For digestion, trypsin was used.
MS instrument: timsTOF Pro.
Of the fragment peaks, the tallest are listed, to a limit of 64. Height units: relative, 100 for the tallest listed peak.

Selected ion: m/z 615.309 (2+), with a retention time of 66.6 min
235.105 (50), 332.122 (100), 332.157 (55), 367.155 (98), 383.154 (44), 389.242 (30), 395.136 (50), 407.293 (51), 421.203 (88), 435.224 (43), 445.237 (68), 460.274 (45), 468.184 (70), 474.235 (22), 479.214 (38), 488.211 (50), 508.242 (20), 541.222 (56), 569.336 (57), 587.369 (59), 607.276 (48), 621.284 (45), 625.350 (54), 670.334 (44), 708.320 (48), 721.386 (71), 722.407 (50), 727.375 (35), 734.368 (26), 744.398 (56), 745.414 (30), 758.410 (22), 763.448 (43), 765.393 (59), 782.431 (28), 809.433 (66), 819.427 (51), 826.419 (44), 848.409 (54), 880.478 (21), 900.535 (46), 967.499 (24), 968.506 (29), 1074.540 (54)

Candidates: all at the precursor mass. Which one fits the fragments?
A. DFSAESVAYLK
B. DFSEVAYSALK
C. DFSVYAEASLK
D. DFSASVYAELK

D fits best. Matched b and y ions per candidate: 3 for A, 2 for B, 2 for C and 7 for D.

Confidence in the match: almost certain
Fragment annotation:
332.12 b3-H2O+
809.43 y7+
235.11 a2+
722.41 y6+
607.28 b6+
460.27 y4+
389.24 y3+
968.51 y9+ iso1
967.50 y9+
880.48 y8+